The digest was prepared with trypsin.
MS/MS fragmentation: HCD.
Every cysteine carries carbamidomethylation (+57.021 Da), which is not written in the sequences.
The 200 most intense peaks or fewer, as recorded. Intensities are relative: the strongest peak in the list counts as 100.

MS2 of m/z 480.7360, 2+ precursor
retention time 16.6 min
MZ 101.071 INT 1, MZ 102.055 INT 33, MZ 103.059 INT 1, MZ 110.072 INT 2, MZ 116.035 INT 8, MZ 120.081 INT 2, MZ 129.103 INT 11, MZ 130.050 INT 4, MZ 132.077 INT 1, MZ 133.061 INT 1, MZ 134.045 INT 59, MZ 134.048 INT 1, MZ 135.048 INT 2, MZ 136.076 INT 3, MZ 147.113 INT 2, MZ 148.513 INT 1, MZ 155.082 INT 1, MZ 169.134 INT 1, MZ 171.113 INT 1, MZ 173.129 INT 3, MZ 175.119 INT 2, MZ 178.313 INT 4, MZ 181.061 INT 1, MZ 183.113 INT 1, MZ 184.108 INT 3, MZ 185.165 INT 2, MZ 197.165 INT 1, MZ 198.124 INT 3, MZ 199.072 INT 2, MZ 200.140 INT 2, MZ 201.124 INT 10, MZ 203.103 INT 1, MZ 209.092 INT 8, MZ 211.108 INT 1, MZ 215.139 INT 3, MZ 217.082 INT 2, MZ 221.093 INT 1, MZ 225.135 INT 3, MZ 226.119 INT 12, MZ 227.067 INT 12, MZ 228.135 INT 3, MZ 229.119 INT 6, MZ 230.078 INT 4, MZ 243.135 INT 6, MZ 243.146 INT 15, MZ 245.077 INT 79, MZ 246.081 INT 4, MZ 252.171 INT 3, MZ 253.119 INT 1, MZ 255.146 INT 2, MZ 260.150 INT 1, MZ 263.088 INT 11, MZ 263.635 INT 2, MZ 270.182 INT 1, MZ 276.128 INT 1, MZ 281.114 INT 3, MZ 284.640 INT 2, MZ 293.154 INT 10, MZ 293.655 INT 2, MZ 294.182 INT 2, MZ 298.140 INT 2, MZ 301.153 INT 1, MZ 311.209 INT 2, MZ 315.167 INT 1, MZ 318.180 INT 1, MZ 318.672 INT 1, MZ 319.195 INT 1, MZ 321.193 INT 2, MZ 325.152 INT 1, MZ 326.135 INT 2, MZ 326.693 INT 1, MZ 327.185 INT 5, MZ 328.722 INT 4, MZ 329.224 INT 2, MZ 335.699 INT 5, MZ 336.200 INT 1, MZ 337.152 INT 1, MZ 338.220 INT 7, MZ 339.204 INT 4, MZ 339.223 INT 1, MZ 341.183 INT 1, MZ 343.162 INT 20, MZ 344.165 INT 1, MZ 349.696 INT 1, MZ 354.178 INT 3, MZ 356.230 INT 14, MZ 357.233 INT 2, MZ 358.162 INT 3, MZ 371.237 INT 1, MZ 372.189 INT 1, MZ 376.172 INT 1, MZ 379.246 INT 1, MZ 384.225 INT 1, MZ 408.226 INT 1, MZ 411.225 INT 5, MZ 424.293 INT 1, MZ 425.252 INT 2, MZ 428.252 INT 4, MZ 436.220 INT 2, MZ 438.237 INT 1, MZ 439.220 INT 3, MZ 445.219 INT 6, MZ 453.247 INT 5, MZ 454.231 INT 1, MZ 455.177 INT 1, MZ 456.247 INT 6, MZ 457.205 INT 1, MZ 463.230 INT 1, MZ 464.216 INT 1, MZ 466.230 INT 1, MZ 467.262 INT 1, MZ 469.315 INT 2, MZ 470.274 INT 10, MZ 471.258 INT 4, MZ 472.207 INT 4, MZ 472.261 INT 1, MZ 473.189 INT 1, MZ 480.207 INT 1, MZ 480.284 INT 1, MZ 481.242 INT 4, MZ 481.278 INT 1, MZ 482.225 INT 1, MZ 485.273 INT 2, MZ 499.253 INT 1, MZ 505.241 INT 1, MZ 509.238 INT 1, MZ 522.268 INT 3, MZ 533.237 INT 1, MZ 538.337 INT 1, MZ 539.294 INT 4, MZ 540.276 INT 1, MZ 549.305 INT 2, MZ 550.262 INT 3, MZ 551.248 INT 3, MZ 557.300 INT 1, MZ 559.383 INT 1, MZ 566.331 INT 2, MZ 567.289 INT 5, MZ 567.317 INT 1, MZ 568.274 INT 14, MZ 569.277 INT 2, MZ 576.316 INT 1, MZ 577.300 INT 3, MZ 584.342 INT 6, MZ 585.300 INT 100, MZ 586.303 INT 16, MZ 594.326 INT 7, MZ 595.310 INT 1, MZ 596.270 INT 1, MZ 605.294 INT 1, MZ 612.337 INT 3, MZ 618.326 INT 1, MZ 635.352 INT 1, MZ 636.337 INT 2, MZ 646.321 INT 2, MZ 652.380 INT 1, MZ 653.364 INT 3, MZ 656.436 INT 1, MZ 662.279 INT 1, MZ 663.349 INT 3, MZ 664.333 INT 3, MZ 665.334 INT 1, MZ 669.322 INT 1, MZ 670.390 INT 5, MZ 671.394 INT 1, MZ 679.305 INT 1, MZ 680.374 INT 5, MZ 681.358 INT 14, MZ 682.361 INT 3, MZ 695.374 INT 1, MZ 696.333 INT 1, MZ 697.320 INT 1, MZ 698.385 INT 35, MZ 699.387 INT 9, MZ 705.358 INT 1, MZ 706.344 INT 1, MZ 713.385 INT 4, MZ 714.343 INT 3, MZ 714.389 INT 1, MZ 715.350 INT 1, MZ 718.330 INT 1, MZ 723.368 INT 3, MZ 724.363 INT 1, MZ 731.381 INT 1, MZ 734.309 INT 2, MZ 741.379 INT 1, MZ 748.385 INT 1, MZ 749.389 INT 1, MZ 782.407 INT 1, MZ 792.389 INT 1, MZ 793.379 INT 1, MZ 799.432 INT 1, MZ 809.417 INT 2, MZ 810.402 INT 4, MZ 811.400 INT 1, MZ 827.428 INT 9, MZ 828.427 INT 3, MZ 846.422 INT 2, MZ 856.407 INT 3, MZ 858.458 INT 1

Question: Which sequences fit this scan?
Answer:
- NKLNDLED (high, 99%)

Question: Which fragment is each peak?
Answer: 585.300 -> b(5); 245.077 -> y(2)-H2O; 134.045 -> y(1); 698.385 -> b(6); 102.055 -> E immonium; 343.162 -> internal LND; 586.303 -> b(5) isotope; 243.146 -> b(2); 681.358 -> b(6)-NH3; 356.230 -> b(3); 568.274 -> b(5)-NH3; 226.119 -> b(2)-NH3; 263.088 -> y(2); 470.274 -> b(4); 201.124 -> internal DL-CO; 293.154 -> b(5)++; 699.387 -> b(6) isotope; 827.428 -> b(7); 116.035 -> y(1)-H2O; 338.220 -> b(3)-H2O; 243.135 -> internal LE; 456.247 -> internal LNDL; 229.119 -> internal DL; 453.247 -> b(4)-NH3; 680.374 -> b(6)-H2O; 567.289 -> b(5)-H2O; 670.390 -> a(6); 471.258 -> internal KLND; 246.081 -> y(2)-H2O isotope; 339.204 -> b(3)-NH3; 810.402 -> b(7)-NH3; 472.207 -> internal NDLE; 230.078 -> internal ND; 228.135 -> internal LN; 358.162 -> y(3)-H2O; 225.135 -> b(2)-H2O; 682.361 -> b(6)-NH3 isotope; 828.427 -> b(7) isotope; 215.139 -> internal LE-CO; 569.277 -> b(5)-NH3 isotope; 846.422 -> y(7); 293.655 -> b(5)++ isotope; 357.233 -> b(3) isotope; 284.640 -> b(5)-NH3++; 809.417 -> b(7)-H2O; 200.140 -> internal LN-CO; 135.048 -> y(1) isotope; 376.172 -> y(3); 344.165 -> internal LND isotope; 341.183 -> b(6)-NH3++; 799.432 -> a(7); 103.059 -> E immonium isotope; 339.223 -> b(3)-H2O isotope; 718.330 -> y(6); 473.189 -> y(4)-H2O; 349.696 -> b(6)++; 472.261 -> internal KLND isotope; 811.400 -> b(7)-NH3 isotope; 671.394 -> a(6) isotope

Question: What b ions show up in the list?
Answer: b2, b3, b4, b5, b6 and b7.

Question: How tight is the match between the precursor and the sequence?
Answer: Calculated m/z 480.7353 implies an error of +1.5 ppm.

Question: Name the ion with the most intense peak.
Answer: m/z 585.300 is due to b(5), that is, the first 5 residues (NKLND), charge 1+.